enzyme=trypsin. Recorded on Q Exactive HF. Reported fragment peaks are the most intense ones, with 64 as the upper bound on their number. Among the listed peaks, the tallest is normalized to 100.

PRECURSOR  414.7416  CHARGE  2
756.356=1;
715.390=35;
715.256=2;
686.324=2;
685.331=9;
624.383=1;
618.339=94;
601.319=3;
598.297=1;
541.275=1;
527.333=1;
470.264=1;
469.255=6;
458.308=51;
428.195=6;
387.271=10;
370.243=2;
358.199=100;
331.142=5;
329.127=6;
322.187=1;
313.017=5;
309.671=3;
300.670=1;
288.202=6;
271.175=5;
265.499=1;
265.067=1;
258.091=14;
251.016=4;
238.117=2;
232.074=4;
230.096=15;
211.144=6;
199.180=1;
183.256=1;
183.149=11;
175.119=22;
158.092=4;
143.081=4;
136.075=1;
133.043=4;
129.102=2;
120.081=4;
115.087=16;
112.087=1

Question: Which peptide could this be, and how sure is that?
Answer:
1. LPC[Carbamidomethyl]AVLR (99%)

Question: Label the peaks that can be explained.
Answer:
y1: 175.119
y2: 288.202
y3: 387.271
y4: 458.308
y5: 618.339
y5^2: 309.671
y6: 715.390
y6^2: 358.199
b2: 211.144
b5: 541.275
y1-17: 158.092
y2-17: 271.175
y3-17: 370.243
a2: 183.149
internal-PC[Carbamidomethyl]-28: 230.096
internal-C[Carbamidomethyl]A: 232.074
internal-PC[Carbamidomethyl]: 258.091
internal-PC[Carbamidomethyl]A: 329.127
internal-C[Carbamidomethyl]AV: 331.142
internal-PC[Carbamidomethyl]AV: 428.195
immonium R-17: 112.087
immonium C(cam): 133.043

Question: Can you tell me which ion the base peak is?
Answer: The ion y6^2 gives the peak at m/z 358.199; it corresponds to the last 6 residues (PCAVLR), charge 2+.

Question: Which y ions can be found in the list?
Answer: y1, y2, y3, y4, y5 and y6.

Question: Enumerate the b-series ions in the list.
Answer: b2 and b5.